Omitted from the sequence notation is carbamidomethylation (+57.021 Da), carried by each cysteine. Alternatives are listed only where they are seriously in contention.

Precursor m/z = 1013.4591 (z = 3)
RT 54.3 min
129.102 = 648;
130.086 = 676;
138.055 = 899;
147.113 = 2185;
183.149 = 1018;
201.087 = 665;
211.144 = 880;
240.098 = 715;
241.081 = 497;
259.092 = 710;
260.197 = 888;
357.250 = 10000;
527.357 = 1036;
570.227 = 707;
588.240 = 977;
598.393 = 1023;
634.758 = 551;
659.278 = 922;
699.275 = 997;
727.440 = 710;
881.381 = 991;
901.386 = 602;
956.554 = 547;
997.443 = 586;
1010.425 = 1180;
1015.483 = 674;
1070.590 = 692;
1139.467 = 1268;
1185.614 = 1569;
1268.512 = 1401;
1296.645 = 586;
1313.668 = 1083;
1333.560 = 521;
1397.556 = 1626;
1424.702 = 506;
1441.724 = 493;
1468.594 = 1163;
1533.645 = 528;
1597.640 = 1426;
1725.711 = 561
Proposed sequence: VRFDM[Oxidation]SEEEEEAEQQDNTQEAGIPLK
How sure: 0.99
Other candidates: nothing close
Modified residues: oxidation on M5 | Calculated monoisotopic mass: 3037.3459 Da | Error: +3.2 ppm | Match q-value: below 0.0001 | Source protein: Angiotensinogen (agt, A0A8C4E112) | Residues: 409-434 | Taxon: Dicentrarchus labrax | Residues whose order the peaks leave open: V1-E7, T18-Q19, G22-I23
What each peak is: 357.250 is y3, 147.113 is y1, 1397.556 is b11, 1185.614 is y11, 1597.640 is b13, 1268.512 is b10, 1139.467 is b9, 1010.425 is b8, 1468.594 is b12, 1313.668 is y12, 527.357 is y5, 598.393 is y6, 183.149 is int. IP-CO, 699.275 is b11^2, 881.381 is b7, 260.197 is y2, 211.144 is int. IP, 259.092 is int. EE, 727.440 is y7, 1070.590 is y10, 130.086 is y1-NH3, 201.087 is int. EA, 129.102 is y1-H2O, 1296.645 is y12-NH3, 1725.711 is b14, 634.758 is b10^2, 956.554 is y9, 1533.645 is b13-CH4SO, 1333.560 is b11-CH4SO, 1424.702 is y13-NH3, 241.081 is int. EE-H2O, 1441.724 is y13

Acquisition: The sample was obtained from Dicentrarchus labrax. The sample: material: blood serum. The protease used was trypsin. Acquisition instrument: Orbitrap Exploris 480.